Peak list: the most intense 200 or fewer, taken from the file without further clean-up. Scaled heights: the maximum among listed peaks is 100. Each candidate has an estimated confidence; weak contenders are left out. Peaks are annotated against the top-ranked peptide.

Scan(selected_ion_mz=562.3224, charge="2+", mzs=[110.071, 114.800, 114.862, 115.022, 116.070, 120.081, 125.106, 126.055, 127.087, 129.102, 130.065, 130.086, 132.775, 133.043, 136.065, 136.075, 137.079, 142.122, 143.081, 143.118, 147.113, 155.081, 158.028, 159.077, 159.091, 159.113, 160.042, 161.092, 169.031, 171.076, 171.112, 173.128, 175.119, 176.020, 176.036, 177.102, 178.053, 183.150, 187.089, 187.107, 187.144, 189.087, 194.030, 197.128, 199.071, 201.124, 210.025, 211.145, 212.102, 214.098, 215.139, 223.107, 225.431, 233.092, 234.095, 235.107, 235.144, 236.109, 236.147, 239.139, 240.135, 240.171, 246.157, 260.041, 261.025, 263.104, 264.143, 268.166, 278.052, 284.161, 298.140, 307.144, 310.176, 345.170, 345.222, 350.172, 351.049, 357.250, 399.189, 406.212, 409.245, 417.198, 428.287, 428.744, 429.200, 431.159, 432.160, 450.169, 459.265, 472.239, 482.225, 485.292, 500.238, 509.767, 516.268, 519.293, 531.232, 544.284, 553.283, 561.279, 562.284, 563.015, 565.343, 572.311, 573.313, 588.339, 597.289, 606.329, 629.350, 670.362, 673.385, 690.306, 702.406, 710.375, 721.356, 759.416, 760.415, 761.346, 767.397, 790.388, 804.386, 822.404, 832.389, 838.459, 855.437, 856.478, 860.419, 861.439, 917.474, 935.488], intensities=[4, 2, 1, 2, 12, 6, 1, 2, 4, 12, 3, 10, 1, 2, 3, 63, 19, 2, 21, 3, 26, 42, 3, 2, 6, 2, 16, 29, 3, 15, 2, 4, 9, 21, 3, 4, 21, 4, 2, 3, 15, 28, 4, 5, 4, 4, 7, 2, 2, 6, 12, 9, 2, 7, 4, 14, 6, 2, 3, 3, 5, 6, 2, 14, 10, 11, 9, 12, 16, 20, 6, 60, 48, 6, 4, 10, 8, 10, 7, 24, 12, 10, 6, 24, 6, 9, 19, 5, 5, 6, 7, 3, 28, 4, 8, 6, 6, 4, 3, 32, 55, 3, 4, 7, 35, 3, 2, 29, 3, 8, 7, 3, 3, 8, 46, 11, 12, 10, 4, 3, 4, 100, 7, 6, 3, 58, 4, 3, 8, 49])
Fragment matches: 147.113 [y1] | 357.250 [y3] | 428.287 [y4] | 565.343 [y5] | 702.406 [y6] | 856.478 [y8] | 428.744 [y8++] | 155.081 [b2] | 268.166 [b3] | 767.397 [b8] | 129.102 [y1-H2O] | 130.086 [y1-NH3] | 127.087 [a2] | 240.171 [a3] | 110.071 [imm. H]
Top candidate: PGIPGHHAPIK
Assignment confidence: high, 99%
Elemental formula: C52H82N16O12; Theoretical neutral mass: 1122.6298 Da; Explained intensity: 15%; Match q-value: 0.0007; Protein's organism: Mus musculus; Residues whose order the peaks leave open: P1-G2, P4-G5, P9-I10

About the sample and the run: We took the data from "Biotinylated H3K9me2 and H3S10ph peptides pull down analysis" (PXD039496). The analysed material came from Mus musculus. Conditions of this sample: strain: EGFP-SSC cell line; material: spermatogonial stem cell lysate; treatment: H3K9me2 peptide bait; time: 48 h differentiation co-culture; extract: biotin-streptavidin peptide pull-down, on-bead digest. Protein cleavage by trypsin. Data acquired on Orbitrap Fusion Lumos. The software merged each recognised isotope cluster into one peak at charge 1.